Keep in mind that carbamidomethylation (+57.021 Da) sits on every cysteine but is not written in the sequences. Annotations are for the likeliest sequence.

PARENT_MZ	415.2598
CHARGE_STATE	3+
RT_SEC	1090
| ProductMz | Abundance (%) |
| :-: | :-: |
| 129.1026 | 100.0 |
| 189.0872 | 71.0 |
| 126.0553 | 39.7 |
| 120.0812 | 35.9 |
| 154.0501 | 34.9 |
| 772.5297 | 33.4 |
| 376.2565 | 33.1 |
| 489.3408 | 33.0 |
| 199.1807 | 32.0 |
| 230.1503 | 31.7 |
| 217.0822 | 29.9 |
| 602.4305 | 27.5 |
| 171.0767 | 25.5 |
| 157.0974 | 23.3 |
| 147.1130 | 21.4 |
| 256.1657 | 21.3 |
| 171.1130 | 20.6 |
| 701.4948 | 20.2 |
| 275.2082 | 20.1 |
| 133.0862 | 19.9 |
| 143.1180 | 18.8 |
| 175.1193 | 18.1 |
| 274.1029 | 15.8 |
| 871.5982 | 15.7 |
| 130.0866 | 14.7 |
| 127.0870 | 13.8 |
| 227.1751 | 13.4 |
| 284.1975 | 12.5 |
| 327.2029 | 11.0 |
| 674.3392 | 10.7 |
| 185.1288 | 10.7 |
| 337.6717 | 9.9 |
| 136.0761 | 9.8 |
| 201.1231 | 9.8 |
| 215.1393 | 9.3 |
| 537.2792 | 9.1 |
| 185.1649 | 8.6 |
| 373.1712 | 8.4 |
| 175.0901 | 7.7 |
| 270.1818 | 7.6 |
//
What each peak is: 147.1130: y(1) +K, 275.2082: y(2) +K, 376.2565: y(3) +T, 489.3408: y(4) +L, 602.4305: y(5) +L, 701.4948: y(6) +V, 772.5297: y(7) +A, 871.5982: y(8) +V, 217.0822: b(2) +SE, 274.1029: b(3) +G, 373.1712: b(4) +V, 129.1026: y(1)-H2O, 130.0866: y(1)-NH3, 189.0872: a(2), 256.1657: internal-GVV, 270.1818: internal-VVA, 284.1975: internal-AVL, 327.2029: internal-GVVA
Peptide call: SEGVVAVLLTKK
Confidence in the match: very strong, 99%
Modified residues: none; Elemental formula: C56H102N14O17; Theoretical neutral mass: 1242.7547 Da; Precursor mass error: +2.3 ppm; Share of listed intensity explained: 55%; Bonds covered: 10 of 11; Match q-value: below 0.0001; Species: Homo sapiens; Measured neutral mass: 1242.758 Da

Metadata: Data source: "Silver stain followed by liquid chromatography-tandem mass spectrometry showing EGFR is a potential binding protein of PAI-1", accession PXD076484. Organism(s): Homo sapiens. Recorded for this sample: strain: Panc-1; material: pancreatic ductal adenocarcinoma cells; treatment: pull-down with bait Flag-PAI-1; extract: anti-Flag immunoprecipitate. Cleaved with trypsin. Instrument: Q Exactive Plus (fragmentation by HCD).